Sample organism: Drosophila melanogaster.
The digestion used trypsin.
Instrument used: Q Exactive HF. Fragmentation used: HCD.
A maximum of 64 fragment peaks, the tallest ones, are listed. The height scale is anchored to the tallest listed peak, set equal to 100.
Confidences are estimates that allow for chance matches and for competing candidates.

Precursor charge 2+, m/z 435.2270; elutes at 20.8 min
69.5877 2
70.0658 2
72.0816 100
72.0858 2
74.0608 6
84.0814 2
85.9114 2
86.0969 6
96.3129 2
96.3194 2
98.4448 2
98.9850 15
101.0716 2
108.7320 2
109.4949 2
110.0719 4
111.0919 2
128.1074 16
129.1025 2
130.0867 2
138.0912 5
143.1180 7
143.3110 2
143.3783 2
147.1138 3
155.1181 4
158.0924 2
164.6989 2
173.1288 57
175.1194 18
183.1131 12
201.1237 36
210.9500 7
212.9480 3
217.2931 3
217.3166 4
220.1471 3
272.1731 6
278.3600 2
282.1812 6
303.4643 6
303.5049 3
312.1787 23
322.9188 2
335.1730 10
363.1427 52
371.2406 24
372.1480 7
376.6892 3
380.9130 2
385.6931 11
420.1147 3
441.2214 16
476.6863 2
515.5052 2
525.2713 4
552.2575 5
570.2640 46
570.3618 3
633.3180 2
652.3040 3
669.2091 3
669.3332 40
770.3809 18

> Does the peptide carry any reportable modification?
No, none.

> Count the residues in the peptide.
The peptide has 7 residues.

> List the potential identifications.
VTVEEHR
How sure: secure

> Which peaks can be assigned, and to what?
[(72.0816, "V immonium"), (74.0608, "T immonium"), (110.0719, "H immonium"), (158.0924, "y1-NH3"), (173.1288, "a2"), (175.1194, "y1"), (183.1131, "b2-H2O"), (201.1237, "b2"), (282.1812, "b3-H2O"), (312.1787, "y2"), (335.1730, "y5^2"), (376.6892, "y6-H2O^2"), (385.6931, "y6^2"), (441.2214, "y3"), (552.2575, "y4-H2O"), (570.2640, "y4"), (652.3040, "y5-NH3"), (669.3332, "y5"), (770.3809, "y6")]

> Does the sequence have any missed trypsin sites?
None were missed.

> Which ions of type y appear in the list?
y1, y2, y3, y4, y5 and y6.

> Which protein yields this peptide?
Tryptophan--tRNA ligase, cytoplasmic (TrpRS, Q9U4Y1), residues 342 to 348.